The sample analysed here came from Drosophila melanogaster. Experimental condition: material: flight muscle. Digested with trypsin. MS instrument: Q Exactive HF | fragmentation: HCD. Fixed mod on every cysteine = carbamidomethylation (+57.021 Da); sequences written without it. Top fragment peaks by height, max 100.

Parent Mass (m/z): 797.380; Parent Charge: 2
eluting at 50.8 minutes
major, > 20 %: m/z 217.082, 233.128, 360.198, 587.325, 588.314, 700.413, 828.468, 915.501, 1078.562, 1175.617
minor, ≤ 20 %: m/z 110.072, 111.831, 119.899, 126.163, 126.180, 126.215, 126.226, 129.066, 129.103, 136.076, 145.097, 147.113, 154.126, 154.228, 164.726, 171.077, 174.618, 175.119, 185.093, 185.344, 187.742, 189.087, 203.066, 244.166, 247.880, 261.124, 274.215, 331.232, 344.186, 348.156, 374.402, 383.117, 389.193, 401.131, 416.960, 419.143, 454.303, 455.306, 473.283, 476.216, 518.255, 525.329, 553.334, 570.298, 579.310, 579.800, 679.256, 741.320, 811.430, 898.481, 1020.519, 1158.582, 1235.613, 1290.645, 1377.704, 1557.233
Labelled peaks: 175.119 = y1, 360.198 = y3, 473.283 = y4, 587.325 = y5, 700.413 = y6, 828.468 = y7, 915.501 = y8, 1078.562 = y9, 1175.617 = y10, 588.314 = y10^2, 1290.645 = y11, 217.082 = b2, 419.143 = b4, 679.256 = b6, 570.298 = y5-NH3, 898.481 = y8-NH3, 1158.582 = y10-NH3, 579.310 = y10-H2O^2, 579.800 = y10-NH3^2, 401.131 = b4-H2O, 189.087 = a2, 203.066 = internal DS, 233.128 = internal PY-CO, 261.124 = internal PY, 348.156 = internal PYS, 476.216 = internal PYSQ, 136.076 = Imm-Y
Peptide: TDSDPYSQINLGQR
Chance of being right: 0.99
Other contenders: none in contention
Modified residues: none | Share of listed intensity explained: 78% | Backbone bonds with an ion: 11 of 13 | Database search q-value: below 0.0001 | Protein: dynamin GTPase (Drp1, Q8IHG0) | Residues: 513-526 | Taxon: Drosophila melanogaster | Neutral mass: 1592.745 Da | Order not fixed by the main ion series: T1-D2, G12-Q13